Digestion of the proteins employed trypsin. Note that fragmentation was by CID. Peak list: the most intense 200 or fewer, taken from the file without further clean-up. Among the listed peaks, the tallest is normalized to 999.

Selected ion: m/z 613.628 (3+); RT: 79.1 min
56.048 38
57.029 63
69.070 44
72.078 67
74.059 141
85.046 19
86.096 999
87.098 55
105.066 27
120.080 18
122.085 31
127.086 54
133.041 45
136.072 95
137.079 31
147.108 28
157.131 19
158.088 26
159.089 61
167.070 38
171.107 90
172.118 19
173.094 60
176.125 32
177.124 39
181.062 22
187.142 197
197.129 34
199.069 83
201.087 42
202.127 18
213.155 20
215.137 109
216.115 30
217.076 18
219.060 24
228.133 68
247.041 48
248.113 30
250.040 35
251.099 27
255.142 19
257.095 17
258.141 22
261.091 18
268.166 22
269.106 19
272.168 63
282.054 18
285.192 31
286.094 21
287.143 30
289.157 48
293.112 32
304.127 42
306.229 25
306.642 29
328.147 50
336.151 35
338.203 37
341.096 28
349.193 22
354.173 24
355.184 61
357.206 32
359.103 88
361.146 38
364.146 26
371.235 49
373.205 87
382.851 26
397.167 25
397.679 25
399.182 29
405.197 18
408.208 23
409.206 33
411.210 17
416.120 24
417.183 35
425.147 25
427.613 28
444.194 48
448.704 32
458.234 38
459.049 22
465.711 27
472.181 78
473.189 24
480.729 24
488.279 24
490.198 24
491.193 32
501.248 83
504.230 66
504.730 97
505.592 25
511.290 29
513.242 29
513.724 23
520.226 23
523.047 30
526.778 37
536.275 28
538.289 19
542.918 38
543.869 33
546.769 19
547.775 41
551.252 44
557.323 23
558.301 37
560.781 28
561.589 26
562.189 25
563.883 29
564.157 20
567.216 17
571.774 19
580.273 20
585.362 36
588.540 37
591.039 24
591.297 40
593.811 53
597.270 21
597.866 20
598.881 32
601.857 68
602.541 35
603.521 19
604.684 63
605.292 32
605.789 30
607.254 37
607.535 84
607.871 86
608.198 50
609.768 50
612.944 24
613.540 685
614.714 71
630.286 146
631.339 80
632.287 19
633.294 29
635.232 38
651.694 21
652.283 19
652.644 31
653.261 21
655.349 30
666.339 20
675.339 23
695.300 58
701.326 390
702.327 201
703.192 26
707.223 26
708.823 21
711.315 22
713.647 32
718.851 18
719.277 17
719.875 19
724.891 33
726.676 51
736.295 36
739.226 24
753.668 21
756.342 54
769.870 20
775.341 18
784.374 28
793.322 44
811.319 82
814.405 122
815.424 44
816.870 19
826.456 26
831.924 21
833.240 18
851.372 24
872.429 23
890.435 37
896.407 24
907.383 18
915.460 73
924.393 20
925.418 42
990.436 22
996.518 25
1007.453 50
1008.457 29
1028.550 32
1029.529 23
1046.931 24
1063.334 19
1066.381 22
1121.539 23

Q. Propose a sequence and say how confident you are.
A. ESC[Carbamidomethyl]IYTGITIAEYYR (firm)

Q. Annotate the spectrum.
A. 501.248 y3 | 630.286 y4 | 701.326 y5 | 814.405 y6 | 915.460 y7 | 458.234 y7(2+) | 1028.550 y8 | 593.811 y10(2+) | 675.339 y11(2+) | 490.198 b4 | 653.261 b5 | 811.319 b7 | 306.642 y4-H2O(2+) | 666.339 y11-H2O(2+) | 199.069 b2-H2O | 359.103 b3-H2O | 472.181 b4-H2O | 736.295 b6-H2O | 793.322 b7-H2O | 1007.453 b9-H2O | 74.059 T immonium | 86.096 L/I immonium | 87.098 L/I immonium iso1 | 473.189 b4-H2O iso1 | 702.327 y5 iso1 | 1008.457 b9-H2O iso1

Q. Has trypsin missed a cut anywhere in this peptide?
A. None present.

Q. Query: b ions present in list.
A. b4, b5 and b7.

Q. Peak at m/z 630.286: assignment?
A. The signal at m/z 630.286 is annotated y4: the last 4 residues (EYYR), charge 1+.

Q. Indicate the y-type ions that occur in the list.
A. y3, y4, y5, y6, y7, y8, y10 and y11.